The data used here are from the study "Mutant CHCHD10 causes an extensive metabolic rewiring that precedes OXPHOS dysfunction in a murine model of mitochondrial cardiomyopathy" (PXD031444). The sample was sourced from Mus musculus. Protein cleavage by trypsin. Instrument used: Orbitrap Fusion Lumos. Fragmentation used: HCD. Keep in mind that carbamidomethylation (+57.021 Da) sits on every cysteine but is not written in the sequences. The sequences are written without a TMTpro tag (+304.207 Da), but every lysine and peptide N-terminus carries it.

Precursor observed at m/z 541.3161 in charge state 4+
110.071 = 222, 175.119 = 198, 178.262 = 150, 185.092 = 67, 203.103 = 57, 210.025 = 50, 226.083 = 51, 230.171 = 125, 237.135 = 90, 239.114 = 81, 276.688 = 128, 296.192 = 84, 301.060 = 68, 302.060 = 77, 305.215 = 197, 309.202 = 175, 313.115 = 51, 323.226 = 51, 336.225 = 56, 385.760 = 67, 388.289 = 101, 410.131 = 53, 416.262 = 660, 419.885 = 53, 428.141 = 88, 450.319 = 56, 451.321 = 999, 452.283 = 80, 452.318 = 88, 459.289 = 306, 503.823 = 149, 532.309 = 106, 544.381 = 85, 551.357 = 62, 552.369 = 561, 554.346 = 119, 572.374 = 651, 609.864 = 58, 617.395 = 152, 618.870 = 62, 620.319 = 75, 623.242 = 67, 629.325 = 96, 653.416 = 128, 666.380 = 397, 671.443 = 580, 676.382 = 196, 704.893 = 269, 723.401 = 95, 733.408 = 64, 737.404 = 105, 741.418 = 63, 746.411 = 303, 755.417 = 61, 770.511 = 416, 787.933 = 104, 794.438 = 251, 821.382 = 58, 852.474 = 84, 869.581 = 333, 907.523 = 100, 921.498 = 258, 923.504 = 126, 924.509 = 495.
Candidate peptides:
- PGLVVVHTEDGTTTK | 99%
Modified residues: only the fixed ones
Monoisotopic mass: 2161.2240 Da
Precursor mass error: +5.2 ppm
Share of listed intensity explained: 56%
Cleavages seen: 13 of 14
From protein: ATP synthase F(1) complex subunit delta, mitochondrial (Atp5f1d, Q9D3D9)
Location: 82-96
Neutral mass: 2161.235 Da
Residues the ladder does not order: P1-G2
Assignments: H immonium = 110.071; int(TT-H2O) = 185.092; int(TT) = 203.103; int(VH) = 237.135; int(HT) = 239.114; y2(2+) = 276.688; whole tag = 305.215; y1 = 451.321; b2 = 459.289; b7(2+) = 503.823; a3 = 544.381; y2 = 552.369; b8(2+) = 554.346; b3 = 572.374; b9-H2O(2+) = 609.864; b9(2+) = 618.870; y3 = 653.416; b4 = 671.443; b10(2+) = 676.382; b11(2+) = 704.893; y11-H2O(2+) = 737.404; y11(2+) = 746.411; b12(2+) = 755.417; b5 = 770.511; y13(2+) = 852.474; b6 = 869.581